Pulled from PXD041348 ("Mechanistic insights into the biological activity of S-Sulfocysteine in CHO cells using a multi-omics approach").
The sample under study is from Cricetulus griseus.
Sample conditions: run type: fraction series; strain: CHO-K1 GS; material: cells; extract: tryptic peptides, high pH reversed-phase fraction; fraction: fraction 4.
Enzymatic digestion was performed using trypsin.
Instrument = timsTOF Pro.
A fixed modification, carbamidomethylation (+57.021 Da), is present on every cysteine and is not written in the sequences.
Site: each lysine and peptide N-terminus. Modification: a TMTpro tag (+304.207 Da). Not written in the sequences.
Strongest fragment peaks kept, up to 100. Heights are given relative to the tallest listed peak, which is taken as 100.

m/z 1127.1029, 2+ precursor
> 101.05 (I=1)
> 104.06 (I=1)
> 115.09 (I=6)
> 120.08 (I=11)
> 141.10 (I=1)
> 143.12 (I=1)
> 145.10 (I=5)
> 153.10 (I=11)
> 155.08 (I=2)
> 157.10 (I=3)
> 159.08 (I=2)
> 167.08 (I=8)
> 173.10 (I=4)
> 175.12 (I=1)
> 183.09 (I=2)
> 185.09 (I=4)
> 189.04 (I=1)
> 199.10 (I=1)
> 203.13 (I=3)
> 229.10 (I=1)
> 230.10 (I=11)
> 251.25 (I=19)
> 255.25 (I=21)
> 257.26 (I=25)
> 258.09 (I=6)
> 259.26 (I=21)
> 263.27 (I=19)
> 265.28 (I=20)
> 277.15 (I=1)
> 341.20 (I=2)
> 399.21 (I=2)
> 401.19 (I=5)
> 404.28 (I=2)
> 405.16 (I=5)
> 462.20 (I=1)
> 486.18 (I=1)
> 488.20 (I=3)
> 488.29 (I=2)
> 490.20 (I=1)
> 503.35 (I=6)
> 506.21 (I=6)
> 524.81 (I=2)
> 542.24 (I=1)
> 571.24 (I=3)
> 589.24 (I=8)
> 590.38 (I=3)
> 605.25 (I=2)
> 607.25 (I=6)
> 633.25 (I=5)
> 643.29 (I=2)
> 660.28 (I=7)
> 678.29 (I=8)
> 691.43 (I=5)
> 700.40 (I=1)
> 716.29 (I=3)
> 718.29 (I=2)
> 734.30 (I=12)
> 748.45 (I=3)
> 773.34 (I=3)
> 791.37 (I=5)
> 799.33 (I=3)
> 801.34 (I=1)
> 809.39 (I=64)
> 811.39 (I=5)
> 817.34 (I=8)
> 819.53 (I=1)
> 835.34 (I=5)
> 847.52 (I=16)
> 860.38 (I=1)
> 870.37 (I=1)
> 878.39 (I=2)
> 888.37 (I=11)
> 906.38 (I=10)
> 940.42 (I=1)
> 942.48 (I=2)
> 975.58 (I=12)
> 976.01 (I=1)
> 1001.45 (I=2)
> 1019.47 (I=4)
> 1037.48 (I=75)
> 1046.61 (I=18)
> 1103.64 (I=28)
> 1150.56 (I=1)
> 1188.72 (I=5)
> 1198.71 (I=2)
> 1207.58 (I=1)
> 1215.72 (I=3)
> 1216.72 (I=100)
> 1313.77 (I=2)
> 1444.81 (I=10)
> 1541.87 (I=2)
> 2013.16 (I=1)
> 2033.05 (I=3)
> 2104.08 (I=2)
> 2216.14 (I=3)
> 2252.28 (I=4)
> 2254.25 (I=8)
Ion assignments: 809.39: y7, 940.42: y8, 1037.48: y9, 1150.56: y10, 1207.58: y11, 404.28: b1, 503.35: b2, 590.38: b3, 691.43: b4, 748.45: b5, 847.52: b6, 975.58: b7, 1046.61: b8, 1103.64: b9, 1216.72: b10, 1313.77: b11, 1444.81: b12, 1541.87: b13, 791.37: y7-H2O, 1019.47: y9-H2O, 1198.71: b10-H2O, 2033.05: b17-H2O, 2104.08: b18-H2O, 819.53: a6, 1188.72: a10, 230.10: int. PC-CO, 258.09: int. PC, 399.21: int. GIPM, 405.16: int. PCF, 486.18: int. PMPC, 506.21: int. PCFT, 607.25: int. PCFTT, 633.25: int. PMPCF, 678.29: int. PCFTTA, 734.30: int. PMPCFT, 120.08: Imm-F
Putative peptide: VVSTGVQAGIPMPCFTTAL
Assignment confidence: almost certain, 99%
Molecular formula: C94[13C]7H166N22[15N]2O29S2
Calculated monoisotopic mass: 2252.1870 Da
Precursor error: +1.9 ppm
Explained intensity: 59%
Cleavages seen: 13 of 18
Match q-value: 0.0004
Neutral mass: 2252.191 Da